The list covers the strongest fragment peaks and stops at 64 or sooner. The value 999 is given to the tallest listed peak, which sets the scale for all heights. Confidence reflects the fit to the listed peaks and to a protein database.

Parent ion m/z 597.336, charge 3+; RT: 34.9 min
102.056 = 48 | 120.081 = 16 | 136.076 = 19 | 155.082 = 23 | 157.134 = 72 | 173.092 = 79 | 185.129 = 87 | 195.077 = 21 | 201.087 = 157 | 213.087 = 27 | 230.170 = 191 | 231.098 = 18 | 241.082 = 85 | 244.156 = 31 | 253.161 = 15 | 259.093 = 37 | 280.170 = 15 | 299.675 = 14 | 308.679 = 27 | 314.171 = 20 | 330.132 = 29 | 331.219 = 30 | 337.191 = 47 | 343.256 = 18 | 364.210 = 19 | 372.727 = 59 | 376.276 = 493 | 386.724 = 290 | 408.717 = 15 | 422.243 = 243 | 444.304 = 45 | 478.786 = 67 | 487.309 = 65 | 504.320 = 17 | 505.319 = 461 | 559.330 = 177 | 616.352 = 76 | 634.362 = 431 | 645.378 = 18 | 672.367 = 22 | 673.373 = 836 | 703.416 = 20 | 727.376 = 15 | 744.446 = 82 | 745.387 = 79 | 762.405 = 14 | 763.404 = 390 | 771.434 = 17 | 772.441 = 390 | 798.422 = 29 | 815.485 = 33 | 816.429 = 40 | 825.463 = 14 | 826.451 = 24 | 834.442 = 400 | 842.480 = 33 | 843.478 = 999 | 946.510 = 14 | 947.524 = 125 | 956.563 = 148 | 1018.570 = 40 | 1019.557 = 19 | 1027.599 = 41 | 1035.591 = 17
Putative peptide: [TMT6plex]-TLDNVAIAEEEK[TMT6plex] (almost certain, 99%)
Elemental formula: C72[13C]8H134N16[15N]2O27 | Matched intensity: 85% | Bond coverage: 11 of 11 | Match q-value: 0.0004 | Protein match: (E3-independent) E2 ubiquitin-conjugating enzyme UBE2O (Ube2o, Q6ZPJ3) | Observed mass: 1788.986 Da | Order not shown by the fragments: none
Peak assignments: [(843.478, "b6"), (673.373, "b4"), (376.276, "y1"), (505.319, "y2"), (634.362, "y3"), (834.442, "y5"), (772.441, "b5"), (763.404, "y4"), (230.170, "cleaved tag"), (559.330, "b3"), (201.087, "internal AE"), (956.563, "b7"), (947.524, "y6"), (185.129, "internal AI"), (241.082, "internal EE-H2O"), (744.446, "a5"), (745.387, "y4-H2O"), (173.092, "internal AE-CO"), (616.352, "y3-H2O"), (157.134, "internal AI-CO"), (487.309, "y2-H2O"), (102.056, "imm E"), (444.304, "b2"), (1027.599, "b8"), (816.429, "y5-H2O"), (1018.570, "y7"), (259.093, "internal EE"), (815.485, "a6"), (244.156, "y2-H2O++"), (331.219, "b1"), (330.132, "internal AEE"), (308.679, "y3-H2O++"), (826.451, "b6-NH3"), (314.171, "internal IAE"), (231.098, "internal EE-CO"), (645.378, "a4"), (408.717, "y5-H2O++"), (253.161, "y2++"), (825.463, "b6-H2O")]

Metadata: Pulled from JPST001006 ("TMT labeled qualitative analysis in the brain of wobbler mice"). Sample from Mus musculus. Sample details: material: brain; tmt mix: wobbler and wild type; fraction: 5. Cleaved with trypsin. Measured on Q Exactive.